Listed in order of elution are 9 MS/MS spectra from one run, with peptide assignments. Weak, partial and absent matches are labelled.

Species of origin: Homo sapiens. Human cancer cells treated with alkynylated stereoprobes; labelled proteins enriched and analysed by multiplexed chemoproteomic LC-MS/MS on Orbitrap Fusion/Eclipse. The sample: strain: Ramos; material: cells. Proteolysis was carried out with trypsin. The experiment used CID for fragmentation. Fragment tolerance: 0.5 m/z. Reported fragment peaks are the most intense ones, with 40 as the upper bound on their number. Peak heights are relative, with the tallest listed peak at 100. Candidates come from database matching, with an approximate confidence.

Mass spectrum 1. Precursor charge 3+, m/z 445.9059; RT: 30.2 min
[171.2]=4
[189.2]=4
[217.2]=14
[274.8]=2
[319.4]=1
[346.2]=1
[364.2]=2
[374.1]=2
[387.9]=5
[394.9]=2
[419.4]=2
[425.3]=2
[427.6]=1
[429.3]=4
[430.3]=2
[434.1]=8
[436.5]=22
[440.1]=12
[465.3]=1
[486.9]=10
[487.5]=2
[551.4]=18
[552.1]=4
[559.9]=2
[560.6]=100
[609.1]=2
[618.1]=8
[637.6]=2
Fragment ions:
y3++ 387.9
y4++ 436.5
y5++ 486.9
y6++ 560.6
y7++ 618.1
b2 217.2
y6-H2O++ 551.4
a2 189.2
b7-H2O++ or y1-NH3 434.1
precursor-H2O+++ 440.1
Leading candidate: TDFTPHWK[TMTpro]
Certainty: 0.99
Formula: C57[13C]7H91N13[15N]2O16
Monoisotopic mass: 1334.6944 Da
Stretches of unproven order: H6-K8

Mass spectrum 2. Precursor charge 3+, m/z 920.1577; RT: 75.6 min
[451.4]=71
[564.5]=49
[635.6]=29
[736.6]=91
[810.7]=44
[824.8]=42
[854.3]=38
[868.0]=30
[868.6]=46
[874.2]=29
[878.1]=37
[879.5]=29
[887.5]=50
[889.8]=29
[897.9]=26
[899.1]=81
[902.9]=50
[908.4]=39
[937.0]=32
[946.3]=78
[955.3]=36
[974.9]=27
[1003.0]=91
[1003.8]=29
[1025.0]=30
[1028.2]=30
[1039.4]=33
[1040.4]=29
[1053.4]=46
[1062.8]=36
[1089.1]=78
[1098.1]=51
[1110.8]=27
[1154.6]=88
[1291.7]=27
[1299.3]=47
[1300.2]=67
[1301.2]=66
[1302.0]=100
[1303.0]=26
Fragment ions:
y1 451.4
y2 564.5
y3 635.6
y4 736.6
y8 1110.8
y15++ 974.9
y17++ 1089.1
b4 810.7
b11++ 824.8
b12++ 868.6
b16++ 1062.8
b17++ 1098.1
b18++ 1154.6
Leading candidate: [TMTpro]-NYN[Deamidated]LEQTLDDHSSSITAIK[TMTpro]
Certainty: 0.55
Other candidates: [TMTpro]-N[Deamidated]YNLEQTLDDHSSSITAIK[TMTpro] 0.30; something unlisted 0.15

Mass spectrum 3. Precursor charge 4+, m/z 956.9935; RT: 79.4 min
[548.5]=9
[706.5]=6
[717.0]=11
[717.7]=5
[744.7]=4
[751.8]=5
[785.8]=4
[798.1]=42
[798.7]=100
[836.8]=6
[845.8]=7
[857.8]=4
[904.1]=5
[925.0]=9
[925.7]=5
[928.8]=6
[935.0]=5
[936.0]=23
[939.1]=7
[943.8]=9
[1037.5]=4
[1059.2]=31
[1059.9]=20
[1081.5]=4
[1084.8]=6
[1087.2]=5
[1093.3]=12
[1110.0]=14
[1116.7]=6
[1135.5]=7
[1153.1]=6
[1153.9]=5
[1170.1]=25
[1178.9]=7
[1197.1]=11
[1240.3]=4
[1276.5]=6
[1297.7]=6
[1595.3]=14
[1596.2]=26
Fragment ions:
y2 548.5
y12++ 1059.2
y14++ 1153.1
y15+++ 798.1
y16++ 1240.3
b5 744.7
b6 857.8
b7 928.8
b12++ 717.0
y5-H2O 1178.9
b9-H2O 1084.8
b13-H2O++ 751.8
b15-H2O++ 845.8
y4 or y13++ 1110.0
y5 or y15++ 1197.1
Leading candidate: [TMTpro]-LAALALASSENSSSTPEEC[Carbamidomethyl]EEM[Oxidation]SEK[TMTpro]PK[TMTpro] selected as M+1
Certainty: 0.85
Other candidates: [TMTpro]-LAALALASSENSSSTP[Oxidation]EEC[Carbamidomethyl]EEMSEK[TMTpro]PK[TMTpro] selected as M+1 0.05
The doubt is over which residue is modified.
Formula: C142[13C]21H270N34[15N]6O59S2
Monoisotopic mass: 3822.9325 Da
Stretches of unproven order: L1-A5, S8-N11, S14-T15, P16-K25, P26-K27

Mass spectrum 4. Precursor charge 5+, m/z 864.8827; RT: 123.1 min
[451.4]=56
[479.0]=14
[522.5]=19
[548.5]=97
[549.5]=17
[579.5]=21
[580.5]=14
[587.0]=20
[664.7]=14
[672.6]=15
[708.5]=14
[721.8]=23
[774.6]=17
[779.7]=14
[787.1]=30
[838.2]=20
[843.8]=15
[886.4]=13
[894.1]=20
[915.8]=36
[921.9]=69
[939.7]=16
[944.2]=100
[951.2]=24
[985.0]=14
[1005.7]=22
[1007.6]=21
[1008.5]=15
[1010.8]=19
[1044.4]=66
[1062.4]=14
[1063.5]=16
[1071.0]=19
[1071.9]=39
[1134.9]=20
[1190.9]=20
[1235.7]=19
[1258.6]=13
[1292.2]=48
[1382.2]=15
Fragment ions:
y1 451.4
y2 548.5
y8 1134.9
y13++ 779.7
y25+++ 1044.4
b5 774.6
b9 1190.9
b15++ 894.1
b21++ 1382.2
y19-H2O++ 1258.6
y2 isotope 549.5
Leading candidate: [TMTpro]-DSPAVSLSEPATQQASLDVEK[TMTpro]PVGVAASLSDIPK[TMTpro] selected as M+1
Certainty: 0.55
Other candidates: something unlisted 0.45

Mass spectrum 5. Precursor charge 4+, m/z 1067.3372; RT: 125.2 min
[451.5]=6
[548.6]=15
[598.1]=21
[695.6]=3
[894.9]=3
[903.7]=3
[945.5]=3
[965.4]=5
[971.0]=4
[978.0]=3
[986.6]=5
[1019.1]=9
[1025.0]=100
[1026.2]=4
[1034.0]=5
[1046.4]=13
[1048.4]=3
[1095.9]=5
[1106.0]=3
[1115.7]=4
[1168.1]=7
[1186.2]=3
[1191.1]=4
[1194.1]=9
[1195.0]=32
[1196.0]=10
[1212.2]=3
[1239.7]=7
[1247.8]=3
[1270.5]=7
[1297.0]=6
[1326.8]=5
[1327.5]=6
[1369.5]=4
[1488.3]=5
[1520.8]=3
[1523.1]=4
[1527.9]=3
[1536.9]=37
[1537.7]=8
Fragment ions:
y24++ 1536.9
b4 1025.0
b5 1095.9
b5++ 548.6
b6 1195.0
b6++ 598.1
y24-H2O+++ 1019.1
b6 isotope 1196.0
Leading candidate: [TMTpro]-K[TMTpro]SEAAVPPWVDTNDEETIQQ[Deamidated]QILALSADK[TMTpro]R
Certainty: 0.20
Other candidates: [TMTpro]-K[TMTpro]SEAAVPPWVDTNDEETIQQQ[Deamidated]ILALSADK[TMTpro]R 0.20; [TMTpro]-K[TMTpro]SEAAVPPWVDTNDEETIQ[Deamidated]QQILALSADK[TMTpro]R 0.20; [TMTpro]-K[TMTpro]SEAAVPPWVDTN[Deamidated]DEETIQQQILALSADK[TMTpro]R 0.10; something unlisted 0.30
The doubt is over which residue is modified.

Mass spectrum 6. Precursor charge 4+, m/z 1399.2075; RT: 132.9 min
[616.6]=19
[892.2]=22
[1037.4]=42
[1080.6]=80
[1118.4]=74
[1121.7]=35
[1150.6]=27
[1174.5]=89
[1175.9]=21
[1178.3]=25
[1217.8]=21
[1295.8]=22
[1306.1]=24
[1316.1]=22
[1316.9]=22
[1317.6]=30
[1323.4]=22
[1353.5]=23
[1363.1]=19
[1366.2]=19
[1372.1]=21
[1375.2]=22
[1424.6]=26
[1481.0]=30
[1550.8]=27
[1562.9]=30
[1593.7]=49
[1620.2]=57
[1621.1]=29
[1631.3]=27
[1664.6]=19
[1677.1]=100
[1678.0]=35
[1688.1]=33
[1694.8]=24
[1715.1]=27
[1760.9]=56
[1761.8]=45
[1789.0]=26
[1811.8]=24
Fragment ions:
y5 616.6
y10 1217.8
y18++ 1037.4
y23++ 1316.9
b10++ 892.2
b14++ 1295.8
b18++ 1562.9
b19++ 1620.2
b20++ 1677.1
b20+++ 1118.4
b22++ 1760.9
b22+++ 1174.5
b34+++ 1631.3
y27-H2O++ or b32+++ 1550.8
Leading candidate: [TMTpro]-EWGN[Deamidated]K[TMTpro]PSDC[Carbamidomethyl]VPYK[TMTpro]DEELYDLPAPC[Carbamidomethyl]TPLSLSC[Carbamidomethyl]LQLSTPENR selected as M+1
Certainty: 0.45
Other candidates: [TMTpro]-EWGNK[TMTpro]PSDC[Carbamidomethyl]VPYK[TMTpro]DEELYDLPAPC[Carbamidomethyl]TPLSLSC[Carbamidomethyl]LQLSTPENR selected as M+2 0.15; something unlisted 0.40
Deamidation and a 13C precursor both add about 1 Da.

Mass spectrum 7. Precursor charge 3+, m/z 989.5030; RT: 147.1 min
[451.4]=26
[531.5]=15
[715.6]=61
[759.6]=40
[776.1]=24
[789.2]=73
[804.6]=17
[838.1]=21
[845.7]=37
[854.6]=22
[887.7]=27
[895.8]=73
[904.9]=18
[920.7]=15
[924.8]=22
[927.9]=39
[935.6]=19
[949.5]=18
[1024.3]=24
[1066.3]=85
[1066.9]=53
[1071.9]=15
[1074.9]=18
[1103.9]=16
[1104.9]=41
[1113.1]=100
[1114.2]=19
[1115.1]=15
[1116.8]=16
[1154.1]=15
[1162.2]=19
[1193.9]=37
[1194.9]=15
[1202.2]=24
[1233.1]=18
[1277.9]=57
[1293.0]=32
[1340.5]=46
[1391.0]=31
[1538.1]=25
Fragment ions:
y4 531.5
y7 920.7
y11 1277.9
y12 1391.0
y13 1538.1
y14++ 838.1
y15++ 887.7
y19++ 1104.9
y20++ 1162.2
b4 759.6
b8 1193.9
b9 1293.0
b10++ 715.6
b11++ 789.2
b12++ 845.7
b16++ 1024.3
b21++ 1340.5
y9-NH3 1116.8
b8 isotope 1194.9
Leading candidate: [TMTpro]-LLLN[Deamidated]GFDDVHFLGSNVMEEQDLR
Certainty: 0.95
Formula: C125[13C]7H205N31[15N]2O42S
Monoisotopic mass: 2965.4816 Da
Stretches of unproven order: L1-L3, G5-D8, G13-V16, M17-E19, Q20-D21, L22-R23

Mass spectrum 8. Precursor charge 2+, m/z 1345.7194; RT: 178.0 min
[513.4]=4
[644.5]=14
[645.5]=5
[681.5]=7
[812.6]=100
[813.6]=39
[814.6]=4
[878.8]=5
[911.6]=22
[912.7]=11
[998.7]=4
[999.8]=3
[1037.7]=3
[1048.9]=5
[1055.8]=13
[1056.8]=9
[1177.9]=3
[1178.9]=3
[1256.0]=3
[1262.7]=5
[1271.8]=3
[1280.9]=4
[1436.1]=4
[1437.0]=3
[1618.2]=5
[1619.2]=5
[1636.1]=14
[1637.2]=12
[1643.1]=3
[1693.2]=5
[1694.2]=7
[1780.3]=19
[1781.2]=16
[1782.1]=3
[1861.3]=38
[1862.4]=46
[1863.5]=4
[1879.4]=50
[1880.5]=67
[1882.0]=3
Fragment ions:
y6 644.5
y8 812.6
y9 911.6
y10 998.7
y11 1055.8
y13 1256.0
y16 1643.1
b5 878.8
b7 1048.9
b8 1177.9
b10 1436.1
b12 1636.1
b13 1693.2
b14 1780.3
b15 1879.4
y11-H2O 1037.7
b12-H2O 1618.2
b15-H2O 1861.3
y6 isotope 645.5
y8 isotope 813.6
y9 isotope 912.7
y10 isotope 999.8
y11 isotope 1056.8
b8 isotope 1178.9
b10 isotope 1437.0
b12-H2O isotope 1619.2
b12 isotope 1637.2
b14 isotope 1781.2
b15-H2O isotope 1862.4
b15 isotope 1880.5
Leading candidate: [TMTpro]-FVDVLGLEEESLGSVPAPAC[Carbamidomethyl]ALL
Certainty: 0.90
Formula: C115[13C]7H197N25[15N]2O38S
Monoisotopic mass: 2689.4209 Da
Peptide ends: one end was not made by the enzyme
Stretches of unproven order: F1-L5, G6-L7, S11-L12, P16-A17, P18-L23

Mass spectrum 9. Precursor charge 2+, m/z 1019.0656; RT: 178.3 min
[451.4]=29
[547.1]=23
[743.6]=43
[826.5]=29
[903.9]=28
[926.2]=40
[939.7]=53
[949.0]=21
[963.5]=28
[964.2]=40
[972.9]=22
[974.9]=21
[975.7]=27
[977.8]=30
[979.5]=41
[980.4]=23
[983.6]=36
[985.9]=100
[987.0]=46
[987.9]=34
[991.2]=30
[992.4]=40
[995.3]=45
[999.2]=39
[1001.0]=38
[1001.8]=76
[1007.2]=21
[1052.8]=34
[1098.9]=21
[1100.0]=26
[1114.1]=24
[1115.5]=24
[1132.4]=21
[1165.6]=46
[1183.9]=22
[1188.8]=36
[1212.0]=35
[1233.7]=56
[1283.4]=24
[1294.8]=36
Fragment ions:
y7 743.6
y9 985.9
y10 1098.9
y11 1212.0
b4 826.5
b5 939.7
b6 1052.8
b8 1294.8
y9 isotope 987.0
Leading candidate: [TMTpro]-ELC[Trioxidation]QLLLEGLEGVLR
Certainty: 0.40
Other candidates: something unlisted 0.60